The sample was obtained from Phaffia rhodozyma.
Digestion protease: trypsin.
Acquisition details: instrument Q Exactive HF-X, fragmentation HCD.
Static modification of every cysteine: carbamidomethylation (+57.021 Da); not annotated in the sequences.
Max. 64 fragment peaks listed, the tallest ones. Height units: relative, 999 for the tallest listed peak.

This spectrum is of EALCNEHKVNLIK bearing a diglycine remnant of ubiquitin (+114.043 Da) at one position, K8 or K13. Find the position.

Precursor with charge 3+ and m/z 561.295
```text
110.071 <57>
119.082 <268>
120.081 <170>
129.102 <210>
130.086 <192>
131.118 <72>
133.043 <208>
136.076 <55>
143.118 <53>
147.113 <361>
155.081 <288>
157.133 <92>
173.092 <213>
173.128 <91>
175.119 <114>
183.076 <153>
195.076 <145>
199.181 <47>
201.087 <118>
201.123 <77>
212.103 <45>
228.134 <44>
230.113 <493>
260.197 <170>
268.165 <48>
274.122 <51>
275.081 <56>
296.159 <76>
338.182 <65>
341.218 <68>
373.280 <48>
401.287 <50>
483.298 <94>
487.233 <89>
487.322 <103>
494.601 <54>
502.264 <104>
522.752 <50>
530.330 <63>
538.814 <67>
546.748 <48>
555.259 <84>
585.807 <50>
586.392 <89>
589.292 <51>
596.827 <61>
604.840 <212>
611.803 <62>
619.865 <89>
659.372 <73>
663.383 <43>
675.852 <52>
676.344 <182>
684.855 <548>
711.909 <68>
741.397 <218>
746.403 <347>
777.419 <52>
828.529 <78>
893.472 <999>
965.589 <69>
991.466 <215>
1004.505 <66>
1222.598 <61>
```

The modification is on K8: EALCNEHK[GG]VNLIK. There is a fit between y(1) at 147.113, y(2) at 260.197 and y(5) at 586.392 and K8, and none between y(1) at 147.113, y(2) at 260.197 and y(5) at 586.392 and K13.

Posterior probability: 99%
Interpreted peaks:
110.071	imm(H)
129.102	y(1)-H2O
130.086	y(1)-NH3
133.043	imm(C(cam))
147.113	y(1)
173.092	a(2)
183.076	b(2)-H2O
201.087	b(2)
260.197	y(2)
296.159	b(3)-H2O
341.218	int. NLI
373.280	y(3)
483.298	y(7)++
487.322	y(4)
494.601	y(11)+++
538.814	y(8)-H2O++
586.392	y(5)
604.840	y(9)++
675.852	y(10)-H2O++
676.344	y(10)-NH3++
684.855	y(10)++
741.397	y(11)++
828.529	y(6)
965.589	y(7)